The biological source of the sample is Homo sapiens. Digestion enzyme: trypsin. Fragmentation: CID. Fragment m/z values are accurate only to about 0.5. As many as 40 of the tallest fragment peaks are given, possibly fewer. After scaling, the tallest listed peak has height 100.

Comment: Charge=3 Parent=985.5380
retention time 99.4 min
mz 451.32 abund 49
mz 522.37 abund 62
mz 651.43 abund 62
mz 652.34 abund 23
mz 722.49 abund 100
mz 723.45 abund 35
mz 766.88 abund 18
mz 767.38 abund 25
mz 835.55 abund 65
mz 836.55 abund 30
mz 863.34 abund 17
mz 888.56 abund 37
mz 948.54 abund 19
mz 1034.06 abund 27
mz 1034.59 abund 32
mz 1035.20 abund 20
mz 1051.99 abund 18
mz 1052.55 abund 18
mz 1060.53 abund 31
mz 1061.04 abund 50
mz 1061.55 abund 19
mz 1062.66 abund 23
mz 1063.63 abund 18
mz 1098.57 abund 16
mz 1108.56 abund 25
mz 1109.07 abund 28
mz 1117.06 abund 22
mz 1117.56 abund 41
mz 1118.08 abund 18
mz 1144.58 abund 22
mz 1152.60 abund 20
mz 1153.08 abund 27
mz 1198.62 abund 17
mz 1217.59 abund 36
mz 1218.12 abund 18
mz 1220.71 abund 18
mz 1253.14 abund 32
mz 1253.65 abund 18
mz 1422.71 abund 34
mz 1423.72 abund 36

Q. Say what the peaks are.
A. 451.32 (y1), 522.37 (y2), 651.43 (y3), 722.49 (y4), 835.55 (y5), 948.54 (y6), 1062.66 (y7), 1220.71 (y9), 767.38 (y12++), 1098.57 (y15++), 1198.62 (y17++), 1422.71 (b10), 1061.04 (b17++), 1117.56 (b18++), 1153.08 (b19++), 1217.59 (b20++), 1253.14 (b21++), 1108.56 (b18-NH3++ or b18-H2O++), 652.34 (y3 M+1), 723.45 (y4 M+1), 836.55 (y5 M+1), 1063.63 (y7 M+1), 1423.72 (b10 M+1)

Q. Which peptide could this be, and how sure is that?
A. NGFIQSLK[TMTpro]DDPSQSANLLAEAK[TMTpro] (prob. 99%)

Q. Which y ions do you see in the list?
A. y1, y2, y3, y4, y5, y6, y7, y9, y12, y15 and y17.

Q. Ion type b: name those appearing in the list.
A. b10, b17, b18, b19, b20 and b21.

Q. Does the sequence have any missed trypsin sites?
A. Yes: after K8 (1 in all).

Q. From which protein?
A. Immunoglobulin G-binding protein A (spa, P38507, Staphylococcus aureus), residues 181 to 202.